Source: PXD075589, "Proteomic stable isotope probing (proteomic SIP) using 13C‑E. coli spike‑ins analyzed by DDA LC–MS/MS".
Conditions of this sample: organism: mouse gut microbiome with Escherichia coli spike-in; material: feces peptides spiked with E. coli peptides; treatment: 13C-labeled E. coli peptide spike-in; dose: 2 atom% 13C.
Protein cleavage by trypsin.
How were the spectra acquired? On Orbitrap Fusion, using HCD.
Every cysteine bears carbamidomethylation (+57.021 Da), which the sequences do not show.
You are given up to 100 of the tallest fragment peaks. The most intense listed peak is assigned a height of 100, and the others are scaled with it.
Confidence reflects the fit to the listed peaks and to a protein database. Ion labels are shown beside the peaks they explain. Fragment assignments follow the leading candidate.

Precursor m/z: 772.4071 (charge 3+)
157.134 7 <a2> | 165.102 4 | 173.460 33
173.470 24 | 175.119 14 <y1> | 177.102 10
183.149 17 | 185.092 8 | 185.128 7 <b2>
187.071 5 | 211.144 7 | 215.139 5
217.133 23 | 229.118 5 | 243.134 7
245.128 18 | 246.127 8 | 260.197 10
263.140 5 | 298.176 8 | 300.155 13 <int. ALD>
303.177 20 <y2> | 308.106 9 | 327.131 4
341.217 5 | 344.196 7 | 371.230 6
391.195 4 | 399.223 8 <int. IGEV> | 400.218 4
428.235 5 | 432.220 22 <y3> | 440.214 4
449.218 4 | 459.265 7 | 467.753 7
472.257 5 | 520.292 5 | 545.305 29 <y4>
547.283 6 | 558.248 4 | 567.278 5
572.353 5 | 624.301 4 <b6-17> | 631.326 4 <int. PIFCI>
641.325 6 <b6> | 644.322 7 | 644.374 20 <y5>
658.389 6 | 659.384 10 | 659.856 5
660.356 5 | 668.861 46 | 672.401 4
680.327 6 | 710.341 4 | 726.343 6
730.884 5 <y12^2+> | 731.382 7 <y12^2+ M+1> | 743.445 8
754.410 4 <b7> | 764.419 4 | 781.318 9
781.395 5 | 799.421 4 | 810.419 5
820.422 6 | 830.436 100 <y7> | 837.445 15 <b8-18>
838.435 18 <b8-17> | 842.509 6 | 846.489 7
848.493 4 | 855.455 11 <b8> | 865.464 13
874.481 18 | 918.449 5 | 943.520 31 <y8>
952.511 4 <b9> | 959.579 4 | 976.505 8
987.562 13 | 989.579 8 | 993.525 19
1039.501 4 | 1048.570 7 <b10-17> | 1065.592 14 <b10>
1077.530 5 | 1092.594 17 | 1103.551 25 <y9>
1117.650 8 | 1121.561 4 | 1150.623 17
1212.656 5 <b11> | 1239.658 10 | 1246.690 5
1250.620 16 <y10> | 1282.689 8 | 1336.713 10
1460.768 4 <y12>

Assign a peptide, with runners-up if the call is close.
LALDNNLTPIFCIGEVLEQR [almost certain, 99%]
Likely co-fragmented peptide: GFPFVQTFLEDIK/2 at m/z 770.91, with y2 260.20, b4 449.22, y6 764.42, y7 865.46, y8 993.53, y9 1092.59, y10 1239.66, y11 1336.71